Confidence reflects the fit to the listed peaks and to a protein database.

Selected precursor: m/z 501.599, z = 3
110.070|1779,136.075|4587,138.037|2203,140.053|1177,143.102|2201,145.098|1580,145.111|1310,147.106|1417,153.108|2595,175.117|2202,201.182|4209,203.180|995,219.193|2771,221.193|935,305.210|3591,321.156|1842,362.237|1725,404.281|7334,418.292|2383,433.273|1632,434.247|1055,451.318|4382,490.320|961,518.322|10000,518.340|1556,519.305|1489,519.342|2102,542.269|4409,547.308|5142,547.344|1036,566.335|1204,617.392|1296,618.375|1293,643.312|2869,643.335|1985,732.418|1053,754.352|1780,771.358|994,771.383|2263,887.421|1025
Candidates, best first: {"[+304.2054]-VNVDQTGFYR": "99%"}
PTMs: an iTRAQ 8-plex tag on the N-terminus; Monoisotopic mass: 1501.7832 Da; Backbone bonds with an ion: 7 of 9; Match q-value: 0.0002; Residues the ladder does not order: G7-Y9
Peak identities:
518.32 → b2
404.28 → b1
136.08 → imm Y
542.27 → y4
305.21 → tag ion
643.31 → y5
771.38 → y6
175.12 → y1
321.16 → y2-NH3
754.35 → y6-NH3
617.39 → b3
732.42 → b4
490.32 → a2

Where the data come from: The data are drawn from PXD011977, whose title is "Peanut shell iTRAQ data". The sample derives from Arachis hypogaea. Experimental condition: run type: fraction series; material: shell; extract: high-pH reversed-phase peptide fraction; itraq channels: mixed treatment conditions. Peptides were generated by digestion with trypsin. Source instrument: TripleTOF 5600.